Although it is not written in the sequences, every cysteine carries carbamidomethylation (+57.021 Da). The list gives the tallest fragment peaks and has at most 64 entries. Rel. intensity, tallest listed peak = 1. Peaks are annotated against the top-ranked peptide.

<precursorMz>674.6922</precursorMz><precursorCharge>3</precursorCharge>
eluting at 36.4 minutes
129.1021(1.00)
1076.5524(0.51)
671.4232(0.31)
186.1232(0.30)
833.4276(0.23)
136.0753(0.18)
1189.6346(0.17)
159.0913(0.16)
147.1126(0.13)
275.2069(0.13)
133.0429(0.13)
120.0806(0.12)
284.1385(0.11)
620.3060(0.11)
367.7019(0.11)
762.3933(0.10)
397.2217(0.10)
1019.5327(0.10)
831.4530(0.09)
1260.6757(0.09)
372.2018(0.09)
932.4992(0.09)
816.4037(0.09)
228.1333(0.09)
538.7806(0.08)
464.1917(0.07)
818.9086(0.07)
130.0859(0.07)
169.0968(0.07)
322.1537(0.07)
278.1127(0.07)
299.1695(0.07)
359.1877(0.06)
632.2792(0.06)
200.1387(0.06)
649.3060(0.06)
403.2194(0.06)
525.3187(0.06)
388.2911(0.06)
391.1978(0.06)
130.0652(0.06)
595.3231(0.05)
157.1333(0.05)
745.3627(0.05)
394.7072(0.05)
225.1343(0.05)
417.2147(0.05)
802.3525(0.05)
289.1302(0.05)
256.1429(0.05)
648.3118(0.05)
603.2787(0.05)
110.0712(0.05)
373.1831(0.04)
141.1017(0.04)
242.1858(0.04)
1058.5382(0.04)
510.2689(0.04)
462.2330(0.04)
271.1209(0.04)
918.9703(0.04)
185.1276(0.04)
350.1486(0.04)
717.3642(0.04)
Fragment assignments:
- 147.1126: y1
- 275.2069: y2
- 388.2911: y3
- 671.4232: y5
- 831.4530: y6
- 932.4992: y7
- 1019.5327: y8
- 510.2689: y8++
- 1076.5524: y9
- 538.7806: y9++
- 1189.6346: y10
- 595.3231: y10++
- 1260.6757: y11
- 918.9703: y15++
- 186.1232: b2
- 372.2018: b3
- 649.3060: b5
- 762.3933: b6
- 833.4276: b7
- 417.2147: b7++
- 129.1021: y1-H2O
- 130.0859: y1-NH3
- 1058.5382: y9-H2O
- 169.0968: b2-NH3
- 632.2792: b5-NH3
- 745.3627: b6-NH3
- 373.1831: b6-NH3++
- 816.4037: b7-NH3
- 157.1333: internal LA-CO
- 185.1276: internal LA
- 200.1387: internal NL-CO
- 228.1333: internal NL
- 242.1858: internal LK
- 256.1429: internal PW-CO
- 278.1127: internal YN
- 284.1385: internal PW
- 299.1695: internal NLA
- 322.1537: internal WY-CO
- 350.1486: internal WY
- 391.1978: internal YNL
- 397.2217: internal PWL
- 462.2330: internal YNLA
- 464.1917: internal WYN
- 525.3187: internal PWLK
- 133.0429: immonium C(cam)
- 136.0753: immonium Y
- 159.0913: immonium W
Best candidate: GKWYNLAIGSTCPWLKK
Probability correct: 99%
Modifications: only the fixed ones | Error: -0.5 ppm | Share of listed intensity explained: 84% | Species: Homo sapiens | Neutral mass: 2021.055 Da

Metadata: Organism(s): Homo sapiens. Sample conditions: material: urine; clinical group: healthy; extract: protein fraction (ultrafiltration retentate, digested); fraction: fraction 7-9; method: LC-MS/MS, Q Exactive. Fragment ions were generated by HCD.